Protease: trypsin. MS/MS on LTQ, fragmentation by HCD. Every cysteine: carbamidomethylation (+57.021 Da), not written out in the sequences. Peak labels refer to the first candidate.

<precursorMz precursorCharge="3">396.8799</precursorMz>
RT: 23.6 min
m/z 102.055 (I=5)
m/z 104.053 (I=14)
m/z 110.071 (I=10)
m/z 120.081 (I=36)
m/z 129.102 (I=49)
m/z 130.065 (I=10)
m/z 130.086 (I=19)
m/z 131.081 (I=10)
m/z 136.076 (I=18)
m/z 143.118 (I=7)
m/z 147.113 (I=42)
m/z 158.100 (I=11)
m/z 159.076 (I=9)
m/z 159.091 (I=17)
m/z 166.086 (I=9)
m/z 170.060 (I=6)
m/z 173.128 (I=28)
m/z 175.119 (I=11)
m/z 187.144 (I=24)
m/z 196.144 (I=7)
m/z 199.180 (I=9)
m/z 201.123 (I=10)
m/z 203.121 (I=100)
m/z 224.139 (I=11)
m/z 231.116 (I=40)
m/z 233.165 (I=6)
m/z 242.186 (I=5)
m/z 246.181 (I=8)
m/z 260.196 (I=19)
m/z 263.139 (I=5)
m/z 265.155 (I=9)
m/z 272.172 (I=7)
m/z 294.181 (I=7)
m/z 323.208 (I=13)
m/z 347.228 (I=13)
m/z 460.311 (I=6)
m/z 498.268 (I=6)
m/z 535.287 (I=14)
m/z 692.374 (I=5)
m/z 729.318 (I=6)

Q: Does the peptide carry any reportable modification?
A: Nope.

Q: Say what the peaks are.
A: 147.113: y1; 246.181: y2; 347.228: y3; 460.311: y4; 166.086: b3++; 729.318: b6; 129.102: y1-H2O; 130.086: y1-NH3; 159.091: W immonium

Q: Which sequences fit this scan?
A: SDKPDWITVK
ID confidence: secure, 99%
Other possibilities: none